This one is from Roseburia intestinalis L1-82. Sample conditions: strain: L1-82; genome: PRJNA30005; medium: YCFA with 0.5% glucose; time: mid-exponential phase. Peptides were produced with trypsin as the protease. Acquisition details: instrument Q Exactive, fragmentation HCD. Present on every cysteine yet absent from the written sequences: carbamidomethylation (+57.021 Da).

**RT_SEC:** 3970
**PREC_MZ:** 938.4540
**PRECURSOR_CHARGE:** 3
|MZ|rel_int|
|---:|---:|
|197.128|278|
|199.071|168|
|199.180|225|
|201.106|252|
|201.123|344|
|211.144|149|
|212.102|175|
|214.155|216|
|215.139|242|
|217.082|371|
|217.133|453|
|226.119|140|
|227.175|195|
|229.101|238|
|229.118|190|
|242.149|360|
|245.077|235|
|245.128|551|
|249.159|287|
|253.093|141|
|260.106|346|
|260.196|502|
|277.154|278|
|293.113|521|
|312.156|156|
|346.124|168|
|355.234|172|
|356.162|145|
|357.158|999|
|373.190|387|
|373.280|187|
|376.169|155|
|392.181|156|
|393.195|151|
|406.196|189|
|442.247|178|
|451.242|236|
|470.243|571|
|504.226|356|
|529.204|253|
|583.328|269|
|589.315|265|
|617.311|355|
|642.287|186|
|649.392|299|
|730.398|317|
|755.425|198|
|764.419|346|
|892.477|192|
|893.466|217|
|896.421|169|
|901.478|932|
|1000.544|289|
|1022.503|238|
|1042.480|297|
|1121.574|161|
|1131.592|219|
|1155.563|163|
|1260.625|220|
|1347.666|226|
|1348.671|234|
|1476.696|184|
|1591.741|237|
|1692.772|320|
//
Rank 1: FPMQLIYEVTDESEMVHDFEILK
Estimated probability: 98%
Formula: C128H193N27O40S2 | Precursor mass error: +2.2 ppm | Intensity explained: 88% | Bond coverage: 19 of 22 | Source protein: CRISPR system Cms endoribonuclease Csm3 (csm3, C7G6C5) | Position in protein: 146-168 | Protein's organism: Roseburia intestinalis | Measured neutral mass: 2812.340 Da | Order taken from the database: F1-P2, F19-E20, L22-K23
Peak labels:
357.158: int. PMQ
901.478: y7
470.243: int. PMQL
245.128: b2
293.113: int. YE
260.196: y2
217.133: a2
373.190: int. MQL
217.082: int. TD
242.149: int. QL
504.226: b4
617.311: b5
260.106: int. MQ
764.419: y6
201.123: int. VT
1692.772: y14
730.398: b6
649.392: y5
1042.480: y17(2+)
1000.544: y8
249.159: int. IY-CO
277.154: int. IY
583.328: int. PMQLI
589.315: a5
529.204: int. HDFE
201.106: int. PM-CO
229.101: int. PM
1022.503: b8
1591.741: y13
451.242: y7(2+)
245.077: int. DE
1348.671: y11 13C
1347.666: y11
199.180: int. LI-CO
1260.625: y10
1131.592: y9
893.466: b7
214.155: int. QL-CO
227.175: int. LI
229.118: int. EV
406.196: int. IYE
373.280: y3
1476.696: y12
355.234: int. QLI
896.421: y15(2+)
346.124: int. TDE
199.071: int. TD-H2O
1155.563: y19(2+)
1121.574: b9
392.181: int. YEV
376.169: b3
253.093: int. HD